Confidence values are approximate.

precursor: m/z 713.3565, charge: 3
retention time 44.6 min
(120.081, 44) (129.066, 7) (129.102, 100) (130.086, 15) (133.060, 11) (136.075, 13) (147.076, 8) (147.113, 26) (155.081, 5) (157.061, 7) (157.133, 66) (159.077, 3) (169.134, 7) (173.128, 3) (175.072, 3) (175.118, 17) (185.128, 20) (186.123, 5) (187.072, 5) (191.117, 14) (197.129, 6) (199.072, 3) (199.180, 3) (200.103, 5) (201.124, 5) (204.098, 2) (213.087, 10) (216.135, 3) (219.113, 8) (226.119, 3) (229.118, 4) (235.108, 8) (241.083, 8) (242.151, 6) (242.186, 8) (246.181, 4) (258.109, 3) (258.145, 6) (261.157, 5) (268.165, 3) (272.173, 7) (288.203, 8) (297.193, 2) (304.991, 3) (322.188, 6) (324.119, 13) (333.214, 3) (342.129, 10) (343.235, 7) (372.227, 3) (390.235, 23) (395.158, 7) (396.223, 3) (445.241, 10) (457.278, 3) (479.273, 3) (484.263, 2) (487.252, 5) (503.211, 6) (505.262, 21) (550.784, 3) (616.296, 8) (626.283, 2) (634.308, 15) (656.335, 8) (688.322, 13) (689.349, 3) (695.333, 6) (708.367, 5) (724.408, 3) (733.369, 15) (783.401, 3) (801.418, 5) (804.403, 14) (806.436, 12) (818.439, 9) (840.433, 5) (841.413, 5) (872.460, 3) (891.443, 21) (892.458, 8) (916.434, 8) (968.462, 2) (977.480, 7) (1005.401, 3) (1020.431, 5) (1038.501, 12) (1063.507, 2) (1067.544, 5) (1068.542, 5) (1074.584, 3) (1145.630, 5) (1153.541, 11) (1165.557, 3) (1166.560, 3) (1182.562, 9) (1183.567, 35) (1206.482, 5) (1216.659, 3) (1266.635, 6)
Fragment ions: 147.11 is y1 +K; 246.18 is y2 +V; 333.21 is y3 +S; 390.24 is y4 +G; 505.26 is y5 +N(+0.98); 634.31 is y6 +E; 733.37 is y7 +V; 804.40 is y8 +A; 891.44 is y9 +S; 1038.50 is y10 +F; 1153.54 is y11 +D; 1266.64 is y12 +L; 841.41 is y16^2+; 977.48 is y19^2+ +GSK; 185.13 is b2 +AI; 242.15 is b3 +G; 457.28 is b5 +SK; 872.46 is b9; 550.78 is b11^2+ +LD; 129.10 is y1-H2O; 130.09 is y1-NH3; 372.23 is y4-H2O; 487.25 is y5-H2O; 616.30 is y6-H2O; 689.35 is y13-NH3^2+; 968.46 is y19-H2O^2+; 484.26 is b10-H2O^2+; 157.13 is a2; 258.15 is int. IGS; 120.08 is imm. F
Possible sequences:
1) AIGSKDDGKLDFSAVEN(+0.98)GSVK (prob. 99%)
Modifications: deamidation on N17; Molecular formula: C91H148N24O35; Mass error: -2.9 ppm; Intensity explained: 51%; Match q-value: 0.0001; Neutral mass: 2137.048 Da; Order not shown by the fragments: A1-I2, S4-K5, D6-K9

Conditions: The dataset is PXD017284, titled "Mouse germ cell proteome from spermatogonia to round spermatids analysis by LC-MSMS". Biological source: Mus musculus. The sample: material: male germ cells; time: round spermatids; fraction: fraction 1. Proteolytic enzyme: trypsin. Mass spectrometer Q Exactive HF, fragmentation HCD.